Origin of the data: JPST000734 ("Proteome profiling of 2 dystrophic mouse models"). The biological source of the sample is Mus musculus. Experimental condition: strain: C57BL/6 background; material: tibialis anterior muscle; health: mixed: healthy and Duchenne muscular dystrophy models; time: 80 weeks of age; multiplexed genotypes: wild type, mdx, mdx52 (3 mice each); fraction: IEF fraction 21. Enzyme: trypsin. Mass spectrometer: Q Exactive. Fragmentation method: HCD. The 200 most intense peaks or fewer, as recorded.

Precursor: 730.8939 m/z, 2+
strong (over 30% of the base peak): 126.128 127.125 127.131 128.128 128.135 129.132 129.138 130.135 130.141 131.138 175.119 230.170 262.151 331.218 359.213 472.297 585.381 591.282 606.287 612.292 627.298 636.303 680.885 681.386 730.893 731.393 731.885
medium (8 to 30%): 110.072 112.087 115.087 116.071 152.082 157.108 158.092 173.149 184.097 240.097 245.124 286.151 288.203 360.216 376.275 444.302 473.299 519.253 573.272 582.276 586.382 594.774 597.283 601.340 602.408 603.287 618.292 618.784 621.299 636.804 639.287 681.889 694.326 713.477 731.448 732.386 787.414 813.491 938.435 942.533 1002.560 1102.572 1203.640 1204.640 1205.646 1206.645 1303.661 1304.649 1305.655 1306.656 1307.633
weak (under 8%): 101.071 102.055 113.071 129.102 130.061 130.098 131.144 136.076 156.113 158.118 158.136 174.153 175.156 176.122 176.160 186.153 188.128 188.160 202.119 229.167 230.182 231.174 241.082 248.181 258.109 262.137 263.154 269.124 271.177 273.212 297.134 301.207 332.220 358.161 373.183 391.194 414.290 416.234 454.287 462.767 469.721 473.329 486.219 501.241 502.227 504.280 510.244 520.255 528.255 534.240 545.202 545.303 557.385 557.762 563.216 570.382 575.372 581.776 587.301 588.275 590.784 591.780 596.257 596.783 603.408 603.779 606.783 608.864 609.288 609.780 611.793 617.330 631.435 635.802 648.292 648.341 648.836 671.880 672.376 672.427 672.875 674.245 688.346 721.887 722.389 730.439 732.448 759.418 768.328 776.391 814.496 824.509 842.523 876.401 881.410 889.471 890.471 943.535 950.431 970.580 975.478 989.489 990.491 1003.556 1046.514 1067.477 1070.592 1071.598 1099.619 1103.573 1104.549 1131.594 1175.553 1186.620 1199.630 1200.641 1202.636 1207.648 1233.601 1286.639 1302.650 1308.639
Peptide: [+229.1629]-EILK[+100.0160]EQESR
Estimated probability: 0.90
Modifications: a TMT 6/10/11-plex tag on the N-terminus and succinylation on K4
Elemental formula: C59[13C]4H106N15[15N]O23
Calculated mass: 1459.7721 Da
Precursor mass error: +0.8 ppm
Bond coverage: 8 of 8
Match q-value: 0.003
Protein's organism: Mus musculus
Neutral mass: 1459.773 Da
Order not fixed by the main ion series: none
Assigned peaks: 101.071 is Imm-Q; 102.055 is Imm-E; 112.087 is Imm-R-NH3; 126.128 is reporter ion; 127.125 is reporter ion; 127.131 is reporter ion; 128.128 is reporter ion; 128.135 is reporter ion; 129.132 is reporter ion; 129.138 is reporter ion; 130.135 is reporter ion; 130.141 is reporter ion; 131.138 is reporter ion; 131.144 is reporter ion; 157.108 is y_1-H2O; 158.092 is y_1-NH3; 175.119 is y_1; 176.122 is y_1 iso1; 230.170 is intact tag; 231.174 is intact tag iso1; 245.124 is y_2-NH3; 262.151 is y_2; 263.154 is y_2 iso1; 331.218 is a_1; 332.220 is a_1 iso1; 359.213 is b_1; 360.216 is b_1 iso1; 373.183 is y_3-H2O; 391.194 is y_3; 444.302 is a_2; 454.287 is b_2-H2O; 462.767 is b_5-H2O²⁺; 472.297 is b_2; 473.299 is b_2 iso1; 486.219 is K[+100.0160]EQ internal; 501.241 is y_4-H2O; 502.227 is y_4-NH3; 519.253 is y_4; 520.255 is y_4 iso1; 557.385 is a_3; 585.381 is b_3; 586.382 is b_3 iso1; 648.292 is y_5; 721.887 is parent-H2O²⁺; 722.389 is parent-H2O²⁺ iso1; 730.893 is parent²⁺; 731.393 is parent²⁺ iso1; 813.491 is b_4; 814.496 is b_4 iso1; 876.401 is y_6; 942.533 is b_5; 943.535 is b_5 iso1; 989.489 is y_7; 990.491 is y_7 iso1; 1070.592 is b_6; 1071.598 is b_6 iso1; 1102.572 is y_8; 1103.573 is y_8 iso1; 1199.630 is b_7; 1200.641 is b_7 iso1